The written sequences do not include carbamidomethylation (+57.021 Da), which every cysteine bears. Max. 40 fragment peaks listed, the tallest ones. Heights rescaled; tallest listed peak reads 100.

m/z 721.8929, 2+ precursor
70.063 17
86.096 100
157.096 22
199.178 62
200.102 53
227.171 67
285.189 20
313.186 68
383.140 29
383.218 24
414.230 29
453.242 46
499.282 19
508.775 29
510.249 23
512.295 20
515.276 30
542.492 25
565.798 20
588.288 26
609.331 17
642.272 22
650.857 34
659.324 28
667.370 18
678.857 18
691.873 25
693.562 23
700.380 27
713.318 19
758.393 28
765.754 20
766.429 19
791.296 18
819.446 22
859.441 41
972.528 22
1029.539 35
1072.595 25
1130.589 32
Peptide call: [Carbamyl]-VGLTGLTVAEHFR - high
Modifications: carbamylation on the N-terminus; Chemical formula: C64H103N19O19; Bonds covered: 9 of 12; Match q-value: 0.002; From protein: ATP synthase subunit beta (L484_025862, W9R2H6); Order not shown by the fragments: E10-R13
Assignments:
imm. L/I: 86.096
b2: 200.102
a3: 285.189
b3: 313.186
b4: 414.230
b5-H2O: 453.242
y9(2+): 515.276
y10(2+): 565.798
y4: 588.288
y12(2+): 650.857
y5: 659.324
b7-H2O: 667.370
y6: 758.393
y7: 859.441
y8: 972.528
y9: 1029.539
y10: 1130.589

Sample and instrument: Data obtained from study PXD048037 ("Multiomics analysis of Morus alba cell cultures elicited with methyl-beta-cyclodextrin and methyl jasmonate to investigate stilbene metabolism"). Species sampled: Morus alba. The sample: material: suspension culture cells; extract: total protein, phenol extraction, tryptic digest; time: 72 h. The protease used was trypsin. The instrument in this experiment was 6550 iFunnel Q-TOF LC/MS; ions were fragmented by CID.